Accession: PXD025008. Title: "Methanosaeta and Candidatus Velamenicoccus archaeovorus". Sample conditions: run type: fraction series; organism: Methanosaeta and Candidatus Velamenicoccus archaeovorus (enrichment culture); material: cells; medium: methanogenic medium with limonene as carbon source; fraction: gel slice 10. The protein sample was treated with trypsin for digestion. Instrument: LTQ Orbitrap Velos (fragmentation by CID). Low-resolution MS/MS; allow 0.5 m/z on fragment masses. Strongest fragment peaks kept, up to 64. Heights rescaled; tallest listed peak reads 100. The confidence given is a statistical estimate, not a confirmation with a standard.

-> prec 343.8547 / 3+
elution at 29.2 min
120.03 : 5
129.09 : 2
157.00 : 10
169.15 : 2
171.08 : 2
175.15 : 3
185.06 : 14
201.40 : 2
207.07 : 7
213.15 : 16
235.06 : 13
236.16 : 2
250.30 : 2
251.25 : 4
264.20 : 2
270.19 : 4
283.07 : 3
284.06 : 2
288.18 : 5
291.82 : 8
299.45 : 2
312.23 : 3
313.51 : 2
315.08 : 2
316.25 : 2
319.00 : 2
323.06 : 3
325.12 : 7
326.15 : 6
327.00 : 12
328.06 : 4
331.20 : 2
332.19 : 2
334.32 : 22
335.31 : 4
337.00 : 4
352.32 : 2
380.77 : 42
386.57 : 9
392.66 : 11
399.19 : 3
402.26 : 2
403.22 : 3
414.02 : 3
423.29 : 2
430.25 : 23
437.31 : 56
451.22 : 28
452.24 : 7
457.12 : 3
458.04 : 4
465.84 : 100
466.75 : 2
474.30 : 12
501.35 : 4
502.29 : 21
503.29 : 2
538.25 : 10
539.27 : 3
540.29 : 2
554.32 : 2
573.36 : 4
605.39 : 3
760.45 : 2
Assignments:
157.00  b2
175.15  y1
213.15  y3(2+)
270.19  b3
312.23  y2
327.00  b4
380.77  y6(2+)
437.31  y7(2+)
465.84  y8(2+)
605.39  b6
760.45  y6
Sequence: VGIGYDIHR (0.99)
Backbone bonds with an ion: 7 of 8
Residues whose order the peaks leave open: Y5-D6